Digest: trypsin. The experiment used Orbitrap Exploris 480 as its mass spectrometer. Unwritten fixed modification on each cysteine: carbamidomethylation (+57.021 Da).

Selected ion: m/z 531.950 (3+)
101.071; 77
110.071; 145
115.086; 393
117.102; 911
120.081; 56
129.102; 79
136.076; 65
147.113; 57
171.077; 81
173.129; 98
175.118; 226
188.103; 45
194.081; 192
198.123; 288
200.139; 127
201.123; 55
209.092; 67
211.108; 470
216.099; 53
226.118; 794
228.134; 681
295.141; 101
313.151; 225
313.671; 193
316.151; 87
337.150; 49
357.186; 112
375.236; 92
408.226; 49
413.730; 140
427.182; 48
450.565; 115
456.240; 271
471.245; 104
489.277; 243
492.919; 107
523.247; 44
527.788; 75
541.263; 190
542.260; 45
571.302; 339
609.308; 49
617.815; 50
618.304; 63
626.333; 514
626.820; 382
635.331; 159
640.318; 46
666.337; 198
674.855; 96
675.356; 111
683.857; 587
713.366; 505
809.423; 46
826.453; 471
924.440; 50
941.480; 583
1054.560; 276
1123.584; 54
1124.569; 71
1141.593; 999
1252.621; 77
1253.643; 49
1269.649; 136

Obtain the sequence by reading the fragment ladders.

In neutral form, the 3+ precursor at m/z 531.950 has a mass of 1592.828 Da.

y series | from C-terminus | start H2O + H+ (19.018):
y1 175.118: +156.100 = R
y3 375.236: +200.118 = a gap that fits L/I + S, or T + V (order open)
y4 489.277: +114.041 = N
y5 626.333: +137.056 = H
y6 713.366: +87.033 = S
y7 826.453: +113.087 = L/I
y8 941.480: +115.027 = D
y9 1054.560: +113.080 = L/I
y10 1141.593: +87.033 = S
y11 1269.649: +128.056 = Q
Gap from the last y ion to MH+: 324.19 = a gap, not read here

Combined: <gap 324.19>QSLDLSHN<gap 200.118>R. These steps give only the mass of each gap. Read L as L or I.

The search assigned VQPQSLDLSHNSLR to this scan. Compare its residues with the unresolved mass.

VQP accounts for the 324.19 gap (calc. 324.180).
SL accounts for the 200.118 gap (calc. 200.116).
Peptide mass: 1592.827 Da (calculated).

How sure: 0.99
Labelled peaks: 101.071 is Q immonium, 110.071 is H immonium, 173.129 is int(SL-CO), 175.118 is y1, 188.103 is int(QS-CO), 198.123 is int(QP-CO), 200.139 is a2, 201.123 is int(SL), 211.108 is b2-NH3, 216.099 is int(QS), 226.118 is int(QP), 228.134 is b2, 295.141 is int(PQS-H2O), 313.151 is int(PQS), 313.671 is y5^2, 316.151 is int(SLD), 357.186 is y6^2, 375.236 is y3, 413.730 is y7^2, 456.240 is y12^3, 471.245 is y8^2, 489.277 is y4, 523.247 is b5-NH3, 527.788 is y9^2, 541.263 is int(PQSLD), 571.302 is y10^2, 609.308 is y5-NH3, 626.333 is y5, 626.820 is y11-NH3^2, 635.331 is y11^2, 674.855 is y12-H2O^2, 675.356 is y12-H2O^2 iso1, 683.857 is y12^2, 713.366 is y6, 809.423 is y7-NH3, 826.453 is y7, 924.440 is y8-NH3, 941.480 is y8, 1054.560 is y9, 1123.584 is y10-H2O, 1124.569 is y10-NH3, 1141.593 is y10, 1252.621 is y11-NH3, 1269.649 is y11